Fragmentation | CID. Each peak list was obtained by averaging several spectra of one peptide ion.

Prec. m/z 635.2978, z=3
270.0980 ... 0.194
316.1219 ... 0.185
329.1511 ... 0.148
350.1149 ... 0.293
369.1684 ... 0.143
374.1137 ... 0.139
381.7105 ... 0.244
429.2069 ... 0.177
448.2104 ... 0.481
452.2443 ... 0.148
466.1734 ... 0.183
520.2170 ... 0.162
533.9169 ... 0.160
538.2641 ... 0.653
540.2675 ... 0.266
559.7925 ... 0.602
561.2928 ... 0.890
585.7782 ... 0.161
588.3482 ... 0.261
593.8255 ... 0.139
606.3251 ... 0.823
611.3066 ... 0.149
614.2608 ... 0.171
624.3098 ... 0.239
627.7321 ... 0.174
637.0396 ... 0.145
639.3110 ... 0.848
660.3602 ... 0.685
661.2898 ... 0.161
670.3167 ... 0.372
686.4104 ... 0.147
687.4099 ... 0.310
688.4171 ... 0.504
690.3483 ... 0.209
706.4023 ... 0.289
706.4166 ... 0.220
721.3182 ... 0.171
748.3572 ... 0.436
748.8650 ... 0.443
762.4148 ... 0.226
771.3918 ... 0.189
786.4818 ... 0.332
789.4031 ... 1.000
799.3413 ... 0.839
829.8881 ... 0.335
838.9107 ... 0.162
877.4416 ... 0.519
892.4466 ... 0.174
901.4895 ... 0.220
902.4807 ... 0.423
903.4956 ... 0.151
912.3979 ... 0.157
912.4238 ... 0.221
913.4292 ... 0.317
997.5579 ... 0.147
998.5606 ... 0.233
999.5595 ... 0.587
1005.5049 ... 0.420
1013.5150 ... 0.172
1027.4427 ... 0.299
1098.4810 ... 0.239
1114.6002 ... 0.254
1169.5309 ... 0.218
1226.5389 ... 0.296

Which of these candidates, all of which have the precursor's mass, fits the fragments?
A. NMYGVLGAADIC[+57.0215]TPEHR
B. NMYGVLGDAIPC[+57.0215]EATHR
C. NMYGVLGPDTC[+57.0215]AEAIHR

Select A (NMYGVLGAADIC[+57.0215]TPEHR).

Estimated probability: 99%
Matched peaks: {"y4": 538.2641, "y5": 639.3110, "y6": 799.3413, "y7": 912.4238, "y8": 1027.4427, "y9": 1098.4810, "y10": 1169.5309, "y11": 1226.5389, "y12^2+": 670.3167, "y14^2+": 748.3572, "y15^2+": 829.8881, "b4": 466.1734, "b6-17": 661.2898, "y14^2+ isotope": 748.8650}